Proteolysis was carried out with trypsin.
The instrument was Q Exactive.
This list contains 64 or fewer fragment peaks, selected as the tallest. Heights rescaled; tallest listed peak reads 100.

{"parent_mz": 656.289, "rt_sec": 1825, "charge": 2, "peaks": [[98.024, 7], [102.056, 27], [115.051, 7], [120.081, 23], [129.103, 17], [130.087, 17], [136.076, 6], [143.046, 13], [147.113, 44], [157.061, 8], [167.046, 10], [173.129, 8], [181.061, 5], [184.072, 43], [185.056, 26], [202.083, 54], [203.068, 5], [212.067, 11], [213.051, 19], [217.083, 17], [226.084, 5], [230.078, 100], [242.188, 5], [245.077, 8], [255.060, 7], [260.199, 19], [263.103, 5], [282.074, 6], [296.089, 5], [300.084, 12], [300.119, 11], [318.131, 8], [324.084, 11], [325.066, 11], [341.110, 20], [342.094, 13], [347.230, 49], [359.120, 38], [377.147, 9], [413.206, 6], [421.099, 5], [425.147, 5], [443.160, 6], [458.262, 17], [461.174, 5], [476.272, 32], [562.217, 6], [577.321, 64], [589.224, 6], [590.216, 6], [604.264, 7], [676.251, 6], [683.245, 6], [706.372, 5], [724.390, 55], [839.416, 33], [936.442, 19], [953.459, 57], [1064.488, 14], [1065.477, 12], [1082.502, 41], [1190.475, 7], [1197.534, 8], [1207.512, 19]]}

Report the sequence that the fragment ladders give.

Neutral precursor mass: 1310.563 Da, from m/z 656.289 at charge 2+.

The y series goes from the C-terminus, and its starting value is water plus a proton (19.018):
y1 147.113: +128.095 = K
y2 260.199: +113.086 = L/I
y3 347.230: +87.031 = S
y4 476.272: +129.042 = E
y5 577.321: +101.049 = T
y6 724.390: +147.069 = F
y7 839.416: +115.026 = D
y8 953.459: +114.043 = N
y9 1082.502: +129.043 = E
y10 1197.534: +115.032 = D
From: last y ion; to: whole peptide (MH+); difference: 114.04 = N

The b ladder begins at 1.007 (a proton) and is read from the N-terminus:
b2 230.078: +229.071 = a mass that would fit D + N
b3 359.120: +129.042 = E

The spectrum is assigned to NDENDFTESIK, calculated mass 1310.563 Da. The ladders do not distinguish L from I.

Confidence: 99%
Fragment assignments:
ion	m/z
b2	230.078
y5	577.321
y8	953.459
y6	724.390
a2	202.083
y3	347.230
y1	147.113
y9	1082.502
b3	359.120
y7	839.416
y4	476.272
immonium E	102.056
immonium F	120.081
b3-H2O	341.110
b2-NH3	213.051
y8-NH3	936.442
y2	260.199
y1-NH3	130.087
ES internal	217.083
y1-H2O	129.103
y4-H2O	458.262
y9-H2O	1064.488
b3-NH3	342.094
y9-NH3	1065.477
b2-H2O	212.067
TES-H2O internal	300.119
NDF internal	377.147
TES internal	318.131
DE internal	245.077
y10	1197.534
DF internal	263.103
y2-H2O	242.188